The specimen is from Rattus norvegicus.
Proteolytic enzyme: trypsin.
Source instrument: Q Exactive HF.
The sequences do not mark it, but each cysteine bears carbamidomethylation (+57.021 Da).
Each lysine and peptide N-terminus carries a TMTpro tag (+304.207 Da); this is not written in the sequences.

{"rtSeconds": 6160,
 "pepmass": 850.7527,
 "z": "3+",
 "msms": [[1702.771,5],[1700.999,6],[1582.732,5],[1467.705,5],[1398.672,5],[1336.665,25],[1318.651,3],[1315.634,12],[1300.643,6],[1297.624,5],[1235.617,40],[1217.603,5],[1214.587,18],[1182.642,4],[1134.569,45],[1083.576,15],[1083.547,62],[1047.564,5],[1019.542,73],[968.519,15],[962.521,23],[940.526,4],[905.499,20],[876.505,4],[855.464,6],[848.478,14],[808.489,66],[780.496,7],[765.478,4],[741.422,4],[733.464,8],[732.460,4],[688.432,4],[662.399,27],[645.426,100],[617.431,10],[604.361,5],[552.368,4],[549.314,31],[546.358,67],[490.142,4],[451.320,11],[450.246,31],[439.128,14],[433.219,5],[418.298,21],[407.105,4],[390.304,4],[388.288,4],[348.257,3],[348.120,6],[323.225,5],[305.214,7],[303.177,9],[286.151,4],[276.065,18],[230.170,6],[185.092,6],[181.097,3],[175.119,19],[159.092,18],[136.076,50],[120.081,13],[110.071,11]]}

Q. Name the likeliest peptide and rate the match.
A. LQVYCDMTTDGGGWIVFQR
Confidence: high

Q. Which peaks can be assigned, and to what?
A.
175.119: y1 +R
303.177: y2 +Q
450.246: y3 +F
549.314: y4 +V
662.399: y5 +I
848.478: y6 +W
905.499: y7 +G
962.521: y8 +G
1019.542: y9 +G
1134.569: y10 +D
1235.617: y11 +T
1336.665: y12 +T
1467.705: y13 +M
1582.732: y14 +D
418.298: b1 +L
546.358: b2 +Q
645.426: b3 +V
808.489: b4 +Y
968.519: b5 +C
1083.547: b6 +D
1214.587: b7 +M
1315.634: b8 +T
1702.771: b13
286.151: y2-NH3
433.219: y3-NH3
1217.603: y11-H2O
1318.651: y12-H2O
1297.624: b8-H2O
1398.672: b9-H2O
390.304: a1
617.431: a3
780.496: a4
940.526: a5
276.065: int(CD)
348.120: int(DMT)
407.105: int(CDM)
439.128: int(YCD)
120.081: immonium F
136.076: immonium Y
159.092: immonium W
305.214: whole tag

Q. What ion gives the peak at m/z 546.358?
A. m/z 546.358, ion b2, the first 2 residues (LQ), charge 1+.